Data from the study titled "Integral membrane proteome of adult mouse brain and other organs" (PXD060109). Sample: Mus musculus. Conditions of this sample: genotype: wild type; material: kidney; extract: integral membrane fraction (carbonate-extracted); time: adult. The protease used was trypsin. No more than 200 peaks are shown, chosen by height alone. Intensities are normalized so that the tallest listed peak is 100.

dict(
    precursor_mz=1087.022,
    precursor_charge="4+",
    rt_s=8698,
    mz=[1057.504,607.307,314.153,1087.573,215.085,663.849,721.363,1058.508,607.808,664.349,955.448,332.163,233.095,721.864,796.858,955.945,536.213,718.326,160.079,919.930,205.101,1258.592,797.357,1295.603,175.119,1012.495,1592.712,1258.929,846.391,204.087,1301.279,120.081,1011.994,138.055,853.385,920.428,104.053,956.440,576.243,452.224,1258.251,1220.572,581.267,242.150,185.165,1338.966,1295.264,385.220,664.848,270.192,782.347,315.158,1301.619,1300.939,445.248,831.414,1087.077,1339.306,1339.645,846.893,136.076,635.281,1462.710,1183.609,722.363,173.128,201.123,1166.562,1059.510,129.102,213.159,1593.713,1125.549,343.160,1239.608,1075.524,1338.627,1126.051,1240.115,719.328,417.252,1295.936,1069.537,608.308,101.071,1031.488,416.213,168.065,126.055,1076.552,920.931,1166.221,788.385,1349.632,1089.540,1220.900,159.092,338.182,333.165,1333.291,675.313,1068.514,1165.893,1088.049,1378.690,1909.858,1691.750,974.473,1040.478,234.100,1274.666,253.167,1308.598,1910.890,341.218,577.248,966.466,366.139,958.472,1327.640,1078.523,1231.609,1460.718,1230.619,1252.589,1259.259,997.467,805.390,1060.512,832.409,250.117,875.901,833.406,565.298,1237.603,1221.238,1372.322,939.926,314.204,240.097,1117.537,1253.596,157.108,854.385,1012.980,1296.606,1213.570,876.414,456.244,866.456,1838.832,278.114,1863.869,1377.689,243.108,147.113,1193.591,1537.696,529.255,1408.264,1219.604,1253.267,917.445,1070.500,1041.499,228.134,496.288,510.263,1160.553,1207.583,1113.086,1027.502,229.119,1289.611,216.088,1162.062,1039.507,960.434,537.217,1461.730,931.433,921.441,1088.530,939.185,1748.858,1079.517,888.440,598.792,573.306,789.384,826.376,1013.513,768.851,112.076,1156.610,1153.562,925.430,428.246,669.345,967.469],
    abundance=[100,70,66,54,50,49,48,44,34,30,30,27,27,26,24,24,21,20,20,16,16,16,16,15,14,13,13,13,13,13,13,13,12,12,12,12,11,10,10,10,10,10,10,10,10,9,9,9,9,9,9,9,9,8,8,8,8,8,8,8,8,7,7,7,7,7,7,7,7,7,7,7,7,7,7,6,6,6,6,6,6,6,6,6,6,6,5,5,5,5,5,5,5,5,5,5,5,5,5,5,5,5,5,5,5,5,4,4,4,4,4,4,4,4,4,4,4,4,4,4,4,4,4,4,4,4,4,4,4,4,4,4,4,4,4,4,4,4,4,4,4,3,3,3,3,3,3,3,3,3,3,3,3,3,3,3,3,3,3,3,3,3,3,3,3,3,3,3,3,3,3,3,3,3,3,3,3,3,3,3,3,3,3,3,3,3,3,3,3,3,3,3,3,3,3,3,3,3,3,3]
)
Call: MTVLQNYFEQNRDEVLDNLLAFVC[+47.9847]DIRPEIHENYR [good, 90%]
Intensity explained: 71%; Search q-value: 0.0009; From protein: V-type proton ATPase subunit G 1 (Atp6v1g1, Q9CR51); Residues: 81-115; Species: Mus musculus; Precursor neutral mass: 4344.059 Da; Order not fixed by the main ion series: M1-T2, N6-Y7, F8-V15, L16-D17, N18-L19, P28-E29
Ions assigned:
  175.119 y1
  338.182 y2
  452.224 y3
  581.267 y4
  718.326 y5
  831.414 y6
  416.213 y6(2+)
  1057.504 y8
  529.255 y8(2+)
  607.307 y9(2+)
  663.849 y10(2+)
  721.363 y11(2+)
  1592.712 y12
  796.858 y12(2+)
  846.391 y13(2+)
  1838.832 y14
  919.930 y14(2+)
  955.448 y15(2+)
  1011.994 y16(2+)
  1125.549 y18(2+)
  1239.608 y20(2+)
  1165.893 y28(3+)
  1258.251 y30(3+)
  1300.939 y31(3+)
  1338.627 y32(3+)
  233.095 b2
  332.163 b3
  445.248 b4
  573.306 b5
  1162.062 b19(2+)
  1327.640 b22(2+)
  157.108 y1-18
  1040.478 y8-17
  598.792 y9-17(2+)
  215.085 b2-18
  314.153 b3-18
  669.345 b6-18
  875.901 b14-18(2+)
  925.430 b15-18(2+)
  205.101 a2
  417.252 a4
  173.128 int. TV-28
  185.165 int. VL-28
  201.123 int. TV
  213.159 int. VL
  228.134 int. NL
  229.119 int. EV
  242.150 int. LQ
  243.108 int. QN
  250.117 int. NY-28
  270.192 int. IR
  278.114 int. NY
  314.204 int. TVL
  341.218 int. VLQ
  343.160 int. LDN
  385.220 int. DIR
  456.244 int. LDNL
  496.288 int. IRPE
  536.213 int. C[+47.9847]DIR
  101.071 immonium Q
  104.053 immonium M
  120.081 immonium F
  136.076 immonium Y
  216.088 b2-18 13C
  234.100 b2 13C
  315.158 b3-18 13C
  333.165 b3 13C
  537.217 int. C[+47.9847]DIR 13C
  607.808 y9(2+) 13C
  608.308 y9(2+) 13C2
  664.349 y10(2+) 13C
  664.848 y10(2+) 13C2
  719.328 y5 13C
  721.864 y11(2+) 13C
  722.363 y11(2+) 13C2
  797.357 y12(2+) 13C
  846.893 y13(2+) 13C
  920.428 y14(2+) 13C
  920.931 y14(2+) 13C2
  921.441 y14(2+) 13C3
  955.945 y15(2+) 13C
  956.440 y15(2+) 13C2
  1012.495 y16(2+) 13C
  1058.508 y8 13C
  1059.510 y8 13C2
  1060.512 y8 13C3
  1126.051 y18(2+) 13C
  1166.221 y28(3+) 13C
  1166.562 y28(3+) 13C2
  1240.115 y20(2+) 13C
  1258.592 y30(3+) 13C
  1258.929 y30(3+) 13C2
  1259.259 y30(3+) 13C3
  1301.279 y31(3+) 13C
  1301.619 y31(3+) 13C2
  1338.966 y32(3+) 13C
  1339.306 y32(3+) 13C2
  1339.645 y32(3+) 13C3
  1593.713 y12 13C